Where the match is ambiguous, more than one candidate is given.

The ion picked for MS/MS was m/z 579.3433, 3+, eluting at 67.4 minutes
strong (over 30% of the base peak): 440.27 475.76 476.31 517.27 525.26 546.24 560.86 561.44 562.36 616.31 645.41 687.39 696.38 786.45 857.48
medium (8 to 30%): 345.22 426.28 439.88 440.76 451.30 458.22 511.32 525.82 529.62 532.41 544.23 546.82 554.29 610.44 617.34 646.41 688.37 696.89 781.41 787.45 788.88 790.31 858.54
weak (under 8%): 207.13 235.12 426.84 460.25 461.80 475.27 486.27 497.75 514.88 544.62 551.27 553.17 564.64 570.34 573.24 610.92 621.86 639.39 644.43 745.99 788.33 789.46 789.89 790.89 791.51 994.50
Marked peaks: y3 = 345.22 | b6 2+ or y14 3+ = 440.27 | y4 = 460.25 | b2 = 475.27 | b7 2+ = 475.76 | y10 2+ = 497.75 | y5 = 517.27 | b8 2+ = 525.26 | b3 = 532.41 | y11 2+ = 546.24 | b9 2+ = 560.86 | b10 2+ = 610.44 | y6 = 616.31 | y6 isotope = 617.34 | b4 = 645.41 | b4 isotope = 646.41 | y7 = 687.39 | y7 isotope = 688.37 | b12 2+ = 696.38 | b13 2+ = 745.99 | b14 2+ = 781.41 | y8 = 786.45 | y8 isotope = 787.45 | y9 = 857.48 | y9 isotope = 858.54 | y10 = 994.50
Plausible peptides:
1. (tmtpro)-IGGLPHAVAVGDVAR (confidence 99%)
Mods: a TMTpro tag on the N-terminus | Formula: C71[13C]7H131N21[15N]2O21 | Theoretical neutral mass: 1735.0065 Da | Error: +0.9 ppm | Intensity explained: 65% | Backbone bonds with an ion: 13 of 14 | From protein: Ferredoxin reductase (KY5_2586c, A0A291Q848) | Residues: 260-274 | Order not fixed by the main ion series: I1-G2

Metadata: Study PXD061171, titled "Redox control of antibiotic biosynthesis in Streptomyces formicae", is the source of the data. The sample comes from Streptomyces formicae. Conditions of this sample: material: whole-cell biomass; medium: SFM agar; time: 5 days growth. Proteolytic enzyme: trypsin. MS2 spectra: CID, acquired on Orbitrap Eclipse. Fragment m/z values are accurate only to about 0.5.